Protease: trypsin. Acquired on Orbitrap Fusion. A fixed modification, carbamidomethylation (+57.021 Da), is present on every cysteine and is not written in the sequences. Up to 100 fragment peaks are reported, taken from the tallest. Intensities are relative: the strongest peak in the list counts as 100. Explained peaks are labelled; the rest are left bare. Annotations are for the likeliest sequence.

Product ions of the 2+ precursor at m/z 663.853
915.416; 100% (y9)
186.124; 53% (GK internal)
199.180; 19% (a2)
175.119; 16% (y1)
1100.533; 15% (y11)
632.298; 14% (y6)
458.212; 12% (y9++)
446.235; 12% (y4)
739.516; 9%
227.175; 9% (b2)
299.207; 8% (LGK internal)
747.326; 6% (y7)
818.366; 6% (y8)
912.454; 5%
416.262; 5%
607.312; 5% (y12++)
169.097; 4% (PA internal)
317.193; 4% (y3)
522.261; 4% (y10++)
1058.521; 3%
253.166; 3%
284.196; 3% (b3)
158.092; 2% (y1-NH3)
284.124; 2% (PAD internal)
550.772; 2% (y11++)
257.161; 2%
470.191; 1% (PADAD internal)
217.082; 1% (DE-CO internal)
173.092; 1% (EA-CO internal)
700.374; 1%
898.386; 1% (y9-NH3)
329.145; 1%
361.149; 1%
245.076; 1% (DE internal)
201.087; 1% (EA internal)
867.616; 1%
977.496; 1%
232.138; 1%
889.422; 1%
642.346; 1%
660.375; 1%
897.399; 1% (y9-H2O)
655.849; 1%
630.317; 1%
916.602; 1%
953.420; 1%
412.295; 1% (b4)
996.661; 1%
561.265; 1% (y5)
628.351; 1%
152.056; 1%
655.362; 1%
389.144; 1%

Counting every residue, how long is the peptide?
The peptide has 13 residues.

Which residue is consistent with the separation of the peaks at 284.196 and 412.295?
A residue mass of 128.095, that of lysine (K), matches the observed gap of 128.099.

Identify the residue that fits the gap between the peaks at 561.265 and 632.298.
Spacing 71.033 -> alanine (A), residue mass 71.037.

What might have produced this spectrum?
ILGKPADADEAAR
Probability: 0.99

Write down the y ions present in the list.
y1, y3, y4, y5, y6, y7, y8, y9, y10, y11 and y12.

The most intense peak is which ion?
The identity of the m/z 915.416 peak is y9: the last 9 residues (PADADEAAR), charge 1+.